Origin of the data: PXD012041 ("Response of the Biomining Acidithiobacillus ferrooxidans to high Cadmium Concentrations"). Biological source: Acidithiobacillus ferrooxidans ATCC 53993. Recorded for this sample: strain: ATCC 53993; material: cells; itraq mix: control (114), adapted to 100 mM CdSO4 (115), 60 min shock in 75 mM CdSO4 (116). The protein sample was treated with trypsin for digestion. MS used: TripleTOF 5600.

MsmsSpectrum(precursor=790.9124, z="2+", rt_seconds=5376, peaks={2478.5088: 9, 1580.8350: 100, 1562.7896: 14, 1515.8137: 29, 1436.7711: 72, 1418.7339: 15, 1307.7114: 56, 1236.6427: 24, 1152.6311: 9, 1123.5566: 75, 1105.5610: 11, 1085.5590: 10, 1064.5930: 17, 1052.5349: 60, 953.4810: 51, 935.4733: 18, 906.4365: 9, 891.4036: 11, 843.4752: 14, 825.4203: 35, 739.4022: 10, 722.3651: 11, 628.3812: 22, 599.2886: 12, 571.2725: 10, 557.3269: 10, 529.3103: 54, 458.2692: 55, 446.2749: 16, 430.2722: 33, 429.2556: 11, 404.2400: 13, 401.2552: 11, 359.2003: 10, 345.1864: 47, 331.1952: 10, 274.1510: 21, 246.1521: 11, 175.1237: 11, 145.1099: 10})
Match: [+144.1021]-EALAVQSYESALR
Certainty: 99%
PTMs: an iTRAQ 4-plex tag on the N-terminus
Matched intensity: 71%
Cleavages seen: 8 of 12
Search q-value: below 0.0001
Protein: Tetratricopeptide repeat protein (DN052_04110, A0A2W1K6C2)
Taxon: Acidithiobacillus ferrooxidans
Precursor neutral mass: 1579.810 Da
Residues whose order the peaks leave open: Y8-E9, S10-R13
Fragment assignments:
145.11  intact tag
246.15  a1
274.15  b1
345.19  b2
430.27  a3
446.27  y4
458.27  b3
529.31  b4
628.38  b5
739.40  b6-NH3
825.42  y7
843.48  b7
935.47  y8-H2O
953.48  y8
1052.53  y9
1105.56  y10-H2O
1123.56  y10
1236.64  y11
1307.71  y12
1580.84  p